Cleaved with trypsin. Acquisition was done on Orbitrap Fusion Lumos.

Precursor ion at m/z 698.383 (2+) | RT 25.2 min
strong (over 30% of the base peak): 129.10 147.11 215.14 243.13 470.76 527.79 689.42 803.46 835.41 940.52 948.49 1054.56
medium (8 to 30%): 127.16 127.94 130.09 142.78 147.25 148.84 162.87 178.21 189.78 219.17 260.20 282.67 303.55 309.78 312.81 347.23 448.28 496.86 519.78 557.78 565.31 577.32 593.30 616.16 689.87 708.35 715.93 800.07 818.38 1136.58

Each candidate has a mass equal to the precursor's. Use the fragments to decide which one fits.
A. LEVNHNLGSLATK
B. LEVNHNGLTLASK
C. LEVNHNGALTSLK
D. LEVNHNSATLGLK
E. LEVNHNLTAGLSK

It's C: LEVNHNGALTSLK. Matched ions (b and y): 10 for A, 10 for B, 16 for C, 12 for D and 11 for E.

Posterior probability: 99%
Explained peaks:
* 147.11 = y1 +K
* 260.20 = y2 +L
* 347.23 = y3 +S
* 448.28 = y4 +T
* 689.42 = y7 +GAL
* 803.46 = y8 +N
* 940.52 = y9 +H
* 470.76 = y9(2+)
* 1054.56 = y10 +N
* 527.79 = y10(2+)
* 577.32 = y11(2+) +V
* 243.13 = b2 +LE
* 593.30 = b5 +VNH
* 835.41 = b8 +NGA
* 948.49 = b9 +L
* 1136.58 = b11 +TS
* 129.10 = y1-18
* 130.09 = y1-17
* 818.38 = b8-17
* 215.14 = a2
* 565.31 = a5
* 689.87 = prec-17(2+)